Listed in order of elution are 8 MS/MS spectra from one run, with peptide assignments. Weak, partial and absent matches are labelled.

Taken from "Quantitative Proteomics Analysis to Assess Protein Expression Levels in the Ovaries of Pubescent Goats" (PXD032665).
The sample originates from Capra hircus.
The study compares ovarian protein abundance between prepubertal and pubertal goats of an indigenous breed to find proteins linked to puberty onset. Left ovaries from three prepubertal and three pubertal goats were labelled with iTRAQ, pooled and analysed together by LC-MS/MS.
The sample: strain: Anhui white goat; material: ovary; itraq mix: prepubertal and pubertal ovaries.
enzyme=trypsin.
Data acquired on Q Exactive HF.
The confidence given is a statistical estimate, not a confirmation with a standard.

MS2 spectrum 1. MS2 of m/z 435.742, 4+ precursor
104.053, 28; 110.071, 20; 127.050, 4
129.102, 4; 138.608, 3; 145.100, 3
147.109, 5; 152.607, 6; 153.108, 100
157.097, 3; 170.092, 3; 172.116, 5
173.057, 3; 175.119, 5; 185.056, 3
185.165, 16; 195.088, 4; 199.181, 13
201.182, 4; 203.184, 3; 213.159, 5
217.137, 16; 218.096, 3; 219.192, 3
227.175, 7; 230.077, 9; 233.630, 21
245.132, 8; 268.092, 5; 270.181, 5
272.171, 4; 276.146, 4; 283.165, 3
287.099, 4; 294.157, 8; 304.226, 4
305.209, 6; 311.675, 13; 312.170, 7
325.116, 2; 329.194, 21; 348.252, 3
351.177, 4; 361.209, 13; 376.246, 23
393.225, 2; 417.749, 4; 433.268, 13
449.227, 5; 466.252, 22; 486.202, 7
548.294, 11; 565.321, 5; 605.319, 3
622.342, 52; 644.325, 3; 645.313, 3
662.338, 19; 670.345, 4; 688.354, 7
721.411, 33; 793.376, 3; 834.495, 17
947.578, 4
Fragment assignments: 175.119 -> y1 +R | 272.171 -> y2 +P | 329.194 -> y3 +G | 466.252 -> y4 +H | 233.630 -> y4++ | 565.321 -> y5 +V | 283.165 -> y5++ | 622.342 -> y6 +G | 311.675 -> y6++ | 721.411 -> y7 +V | 361.209 -> y7++ | 834.495 -> y8 +L | 417.749 -> y8++ | 947.578 -> y9 +L | 376.246 -> b1 +[iTRAQ8plex]-A | 433.268 -> b2 +G | 548.294 -> b3 +N[Deamidated] | 662.338 -> b4 +N | 793.376 -> b5 +M | 312.170 -> y3-NH3 | 449.227 -> y4-NH3 | 605.319 -> y6-NH3 | 644.325 -> b4-H2O | 645.313 -> b4-NH3 | 348.252 -> a1 | 129.102 -> internal VG-CO | 157.097 -> internal VG | 173.057 -> internal GN[Deamidated] | 185.165 -> internal LV-CO | 195.088 -> internal HG | 199.181 -> internal LL-CO | 213.159 -> internal LV | 217.137 -> internal ML-CO | 227.175 -> internal LL | 230.077 -> internal N[Deamidated]N | 245.132 -> internal ML | 270.181 -> internal LVG | 287.099 -> internal GN[Deamidated]N | 294.157 -> internal GVH | 351.177 -> internal GVHG | 393.225 -> internal VGVH | 104.053 -> immonium M | 110.071 -> immonium H
Leading candidate: [iTRAQ8plex]-AGN[Deamidated]NMLLVGVHGPR
Estimated confidence: likely
Next best: [iTRAQ8plex]-AGNN[Deamidated]MLLVGVHGPR [long shot]
Same sequence; the site is what is uncertain.
Source protein: Filamin A (FLNA, A0A452E7C9)
Position in protein: 2585-2598
Precursor neutral mass: 1738.939 Da

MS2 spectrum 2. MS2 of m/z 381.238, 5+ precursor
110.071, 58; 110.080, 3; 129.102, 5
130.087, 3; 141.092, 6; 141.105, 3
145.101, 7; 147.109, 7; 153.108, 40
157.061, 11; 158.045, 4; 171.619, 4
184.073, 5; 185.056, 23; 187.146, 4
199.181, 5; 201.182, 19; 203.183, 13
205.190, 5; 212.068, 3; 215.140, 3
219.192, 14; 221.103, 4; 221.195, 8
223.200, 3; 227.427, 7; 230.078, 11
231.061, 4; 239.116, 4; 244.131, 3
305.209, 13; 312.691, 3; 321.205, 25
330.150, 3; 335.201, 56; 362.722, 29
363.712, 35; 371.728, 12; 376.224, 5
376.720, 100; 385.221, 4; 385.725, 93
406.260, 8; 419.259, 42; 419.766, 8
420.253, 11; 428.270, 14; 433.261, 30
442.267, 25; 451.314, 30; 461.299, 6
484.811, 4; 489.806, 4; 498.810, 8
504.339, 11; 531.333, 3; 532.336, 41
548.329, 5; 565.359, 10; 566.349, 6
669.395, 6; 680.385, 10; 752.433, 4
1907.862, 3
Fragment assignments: 451.314 -> y1 +K[iTRAQ8plex] | 565.359 -> y2 +N | 680.385 -> y3 +N[Deamidated] | 532.336 -> b2 +[iTRAQ8plex]-NL | 669.395 -> b3 +H | 335.201 -> b3++ | 385.725 -> b4++ +T | 442.267 -> b5++ +L | 498.810 -> b6++ +I | 548.329 -> y2-NH3 | 752.433 -> b4-H2O | 376.720 -> b4-H2O++ | 433.261 -> b5-H2O++ | 489.806 -> b6-H2O++ | 504.339 -> a2 | 215.140 -> internal TL | 230.078 -> internal N[Deamidated]N | 110.071 -> immonium H | 305.209 -> intact tag
Leading candidate: [iTRAQ8plex]-NLHTLILIN[Deamidated]NK[iTRAQ8plex]
Estimated confidence: likely
Next best: [iTRAQ8plex]-NLHTLILINN[Deamidated]K[iTRAQ8plex] [long shot]
Precursor neutral mass: 1901.154 Da

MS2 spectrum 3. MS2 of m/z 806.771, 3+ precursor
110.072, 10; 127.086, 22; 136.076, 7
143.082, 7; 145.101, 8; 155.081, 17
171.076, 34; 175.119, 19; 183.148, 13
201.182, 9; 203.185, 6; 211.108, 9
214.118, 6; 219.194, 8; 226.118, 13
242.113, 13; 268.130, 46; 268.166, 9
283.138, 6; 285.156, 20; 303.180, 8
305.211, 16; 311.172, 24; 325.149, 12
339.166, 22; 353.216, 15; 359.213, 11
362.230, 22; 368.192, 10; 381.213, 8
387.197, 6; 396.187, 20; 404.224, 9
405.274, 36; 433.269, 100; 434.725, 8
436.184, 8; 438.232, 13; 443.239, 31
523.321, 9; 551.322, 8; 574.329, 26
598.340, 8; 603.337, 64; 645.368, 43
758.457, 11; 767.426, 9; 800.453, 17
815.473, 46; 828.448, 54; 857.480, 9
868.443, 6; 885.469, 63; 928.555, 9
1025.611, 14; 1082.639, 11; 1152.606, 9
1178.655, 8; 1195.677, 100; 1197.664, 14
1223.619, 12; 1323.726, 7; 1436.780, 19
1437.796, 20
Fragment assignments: 175.119 -> y1 +R | 303.180 -> y3 +GA | 404.224 -> y4 +T | 574.329 -> y6 +GL | 645.368 -> y7 +A | 758.457 -> y8 +I | 815.473 -> y9 +G | 928.555 -> y10 +L | 1025.611 -> y11 +P | 1082.639 -> y12 +G | 1195.677 -> y13 +P[Oxidation] | 598.340 -> y13++ | 1323.726 -> y15 +GA | 1436.780 -> y16 +P[Oxidation] | 767.426 -> y17++ +P | 362.230 -> b1 +[iTRAQ8plex]-G | 433.269 -> b2 +A | 603.337 -> b4 +P[Oxidation]G | 828.448 -> b6 +PQ | 885.469 -> b7 +G | 1152.606 -> b10 +PP[Oxidation]G | 1223.619 -> b11 +A | 387.197 -> y4-NH3 | 1178.655 -> y13-NH3 | 868.443 -> b7-NH3 | 405.274 -> a2 | 800.453 -> a6 | 857.480 -> a7 | 127.086 -> internal GP-CO | 143.082 -> internal P[Oxidation]G-CO | 155.081 -> internal GP | 171.076 -> internal P[Oxidation]G | 211.108 -> internal PP[Oxidation] | 226.118 -> internal PQ | 242.113 -> internal AP[Oxidation]G | 268.130 -> internal P[Oxidation]GP | 268.166 -> internal GPL | 283.138 -> internal GPQ | 325.149 -> internal GPP[Oxidation]G | 339.166 -> internal AP[Oxidation]GP | 381.213 -> internal P[Oxidation]GPL | 396.187 -> internal P[Oxidation]GPQ | 438.232 -> internal P[Oxidation]GPLG | 551.322 -> internal P[Oxidation]GPLGI | 305.211 -> intact tag
Leading candidate: [iTRAQ8plex]-GAP[Oxidation]GPQGPP[Oxidation]GAP[Oxidation]GPLGIAGLTGAR
Estimated confidence: likely
Precursor neutral mass: 2417.291 Da

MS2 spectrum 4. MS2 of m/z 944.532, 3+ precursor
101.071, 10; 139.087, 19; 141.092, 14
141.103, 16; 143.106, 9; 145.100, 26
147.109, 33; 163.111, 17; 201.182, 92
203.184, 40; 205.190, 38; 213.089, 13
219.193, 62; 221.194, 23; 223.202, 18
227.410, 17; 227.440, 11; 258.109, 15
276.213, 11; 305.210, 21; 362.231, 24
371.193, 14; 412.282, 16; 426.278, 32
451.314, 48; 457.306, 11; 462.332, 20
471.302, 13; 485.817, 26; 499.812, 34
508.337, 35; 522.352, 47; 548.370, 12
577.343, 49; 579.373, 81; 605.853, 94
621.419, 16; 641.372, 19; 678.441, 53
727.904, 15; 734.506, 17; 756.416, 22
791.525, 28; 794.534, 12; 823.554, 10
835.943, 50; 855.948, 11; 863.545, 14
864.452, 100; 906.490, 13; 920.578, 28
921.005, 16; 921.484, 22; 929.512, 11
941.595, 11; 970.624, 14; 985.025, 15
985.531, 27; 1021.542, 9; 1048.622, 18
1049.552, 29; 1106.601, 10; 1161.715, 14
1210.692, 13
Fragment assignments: no ion series assigned
Leading candidate: no confident match
Precursor neutral mass: 2830.574 Da

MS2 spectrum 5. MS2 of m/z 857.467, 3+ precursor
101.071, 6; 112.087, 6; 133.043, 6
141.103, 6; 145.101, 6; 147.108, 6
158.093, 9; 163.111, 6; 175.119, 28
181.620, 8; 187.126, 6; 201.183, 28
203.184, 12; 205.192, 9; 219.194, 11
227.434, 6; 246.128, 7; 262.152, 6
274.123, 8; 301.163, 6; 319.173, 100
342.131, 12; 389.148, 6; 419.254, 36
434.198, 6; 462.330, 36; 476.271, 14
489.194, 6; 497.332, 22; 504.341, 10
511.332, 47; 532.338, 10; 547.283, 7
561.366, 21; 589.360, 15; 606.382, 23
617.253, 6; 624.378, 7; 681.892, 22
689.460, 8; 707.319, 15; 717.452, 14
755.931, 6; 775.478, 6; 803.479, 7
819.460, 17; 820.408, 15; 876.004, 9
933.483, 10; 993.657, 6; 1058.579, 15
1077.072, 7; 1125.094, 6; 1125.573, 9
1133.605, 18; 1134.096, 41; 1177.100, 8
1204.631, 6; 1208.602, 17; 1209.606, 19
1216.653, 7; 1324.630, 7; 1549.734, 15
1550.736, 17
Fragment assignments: no ion series assigned
Leading candidate: unidentified
Precursor neutral mass: 2569.379 Da

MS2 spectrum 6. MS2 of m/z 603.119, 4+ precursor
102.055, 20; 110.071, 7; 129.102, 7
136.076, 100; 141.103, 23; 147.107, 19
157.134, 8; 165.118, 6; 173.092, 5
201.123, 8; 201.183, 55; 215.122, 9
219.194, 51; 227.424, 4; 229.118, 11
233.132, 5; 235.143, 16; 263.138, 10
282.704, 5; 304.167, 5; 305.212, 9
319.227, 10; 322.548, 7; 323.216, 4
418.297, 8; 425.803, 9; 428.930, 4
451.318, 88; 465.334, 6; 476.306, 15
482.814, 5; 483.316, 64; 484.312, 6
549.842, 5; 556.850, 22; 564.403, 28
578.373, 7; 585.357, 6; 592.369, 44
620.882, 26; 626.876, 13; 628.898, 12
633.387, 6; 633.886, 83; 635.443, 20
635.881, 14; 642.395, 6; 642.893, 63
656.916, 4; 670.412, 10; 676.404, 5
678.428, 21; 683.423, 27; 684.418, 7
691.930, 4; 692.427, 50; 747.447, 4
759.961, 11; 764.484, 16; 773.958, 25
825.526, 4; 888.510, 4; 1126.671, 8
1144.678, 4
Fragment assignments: no ion series assigned
Leading candidate: none found
Precursor neutral mass: 2408.447 Da

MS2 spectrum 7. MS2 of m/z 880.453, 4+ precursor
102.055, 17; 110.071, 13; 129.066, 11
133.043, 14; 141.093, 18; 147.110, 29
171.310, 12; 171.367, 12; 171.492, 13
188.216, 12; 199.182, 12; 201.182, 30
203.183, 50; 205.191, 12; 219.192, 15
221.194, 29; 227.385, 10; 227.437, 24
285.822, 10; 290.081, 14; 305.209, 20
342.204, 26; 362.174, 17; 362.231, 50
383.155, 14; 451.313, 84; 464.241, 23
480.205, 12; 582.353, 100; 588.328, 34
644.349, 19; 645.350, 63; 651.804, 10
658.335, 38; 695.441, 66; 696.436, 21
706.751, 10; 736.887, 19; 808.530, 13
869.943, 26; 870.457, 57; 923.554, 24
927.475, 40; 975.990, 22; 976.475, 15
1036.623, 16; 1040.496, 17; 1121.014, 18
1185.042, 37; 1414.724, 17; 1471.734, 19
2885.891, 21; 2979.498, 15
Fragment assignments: 451.313 -> y1 +K[iTRAQ8plex] | 582.353 -> y2 +M | 695.441 -> y3 +I | 808.530 -> y4 +I | 923.554 -> y5 +D | 1036.623 -> y6 +L | 362.231 -> b1 +[iTRAQ8plex]-G | 588.328 -> b3 +PE | 645.350 -> b4 +G | 870.457 -> b6 +PQ | 927.475 -> b7 +G | 658.335 -> b11++ | 1414.724 -> b12 +V | 1471.734 -> b13 +G | 869.943 -> b16++ +PP[Oxidation]G | 975.990 -> b18++ +PD | 1040.496 -> b19++ +E | 1185.042 -> b21++ +C[Carbamidomethyl]E | 290.081 -> internal EC[Carbamidomethyl] | 383.155 -> internal P[Oxidation]GPD | 480.205 -> internal PP[Oxidation]GPD | 102.055 -> immonium E | 110.071 -> immonium H | 133.043 -> immonium C(cam) | 305.209 -> intact tag
Leading candidate: [iTRAQ8plex]-GPEGPQGPPGHVGPP[Oxidation]GPDEC[Carbamidomethyl]EILDIIMK[iTRAQ8plex] as its M+1 isotope
Estimated confidence: very likely
Next best: [iTRAQ8plex]-GPEGPQGPPGHVGP[Oxidation]PGPDEC[Carbamidomethyl]EILDIIMK[iTRAQ8plex] as its M+1 isotope [long shot]
Same sequence; the site is what is uncertain.
Modifications: an iTRAQ 8-plex tag on the N-terminus, oxidation on P15, carbamidomethylation on C20 and an iTRAQ 8-plex tag on K28
Elemental formula: C140[13C]14H245N39[15N]2O48S2
Calculated monoisotopic mass: 3516.7843 Da
Source protein: Collagen alpha-1(VI) chain (COL6A2, A0A8C2QVZ1)
Position in protein: 575-602
Precursor neutral mass: 3517.783 Da (M+1 peak)

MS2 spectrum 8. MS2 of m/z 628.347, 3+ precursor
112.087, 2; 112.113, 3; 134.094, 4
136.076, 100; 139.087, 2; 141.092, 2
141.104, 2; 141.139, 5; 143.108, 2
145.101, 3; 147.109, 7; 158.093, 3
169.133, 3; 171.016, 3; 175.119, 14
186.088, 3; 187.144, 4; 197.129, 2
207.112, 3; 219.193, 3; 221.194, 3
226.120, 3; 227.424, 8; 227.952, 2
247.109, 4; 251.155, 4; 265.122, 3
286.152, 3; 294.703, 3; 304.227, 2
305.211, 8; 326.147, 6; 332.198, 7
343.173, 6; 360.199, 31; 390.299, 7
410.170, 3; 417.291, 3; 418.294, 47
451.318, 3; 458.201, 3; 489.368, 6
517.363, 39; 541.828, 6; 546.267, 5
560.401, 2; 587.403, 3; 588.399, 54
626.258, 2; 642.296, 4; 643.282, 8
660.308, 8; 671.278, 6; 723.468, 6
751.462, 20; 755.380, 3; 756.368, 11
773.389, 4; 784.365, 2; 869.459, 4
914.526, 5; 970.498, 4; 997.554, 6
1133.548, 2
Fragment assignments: 175.119 -> y1 +R | 360.199 -> y3 +GQ | 642.296 -> y6 +NAN[Ammonia-loss] | 755.380 -> y7 +I | 418.294 -> b1 +[iTRAQ8plex]-L | 517.363 -> b2 +V | 588.399 -> b3 +A | 751.462 -> b4 +Y | 914.526 -> b5 +Y | 158.093 -> y1-NH3 | 286.152 -> y2-NH3 | 343.173 -> y3-NH3 | 997.554 -> b6-H2O | 390.299 -> a1 | 489.368 -> a2 | 560.401 -> a3 | 723.468 -> a4 | 186.088 -> internal NA | 112.087 -> immonium R-NH3 | 136.076 -> immonium Y | 305.211 -> intact tag
Leading candidate: [iTRAQ8plex]-LVAYYTLINAN[Ammonia-loss]GQR
Estimated confidence: long shot
Next best: [iTRAQ8plex]-LVAYYTLIN[Ammonia-loss]ANGQR [long shot]; [iTRAQ8plex]-LVAYYTLINANGQ[Ammonia-loss]R [long shot]
Same sequence; the site is what is uncertain.
Precursor neutral mass: 1882.019 Da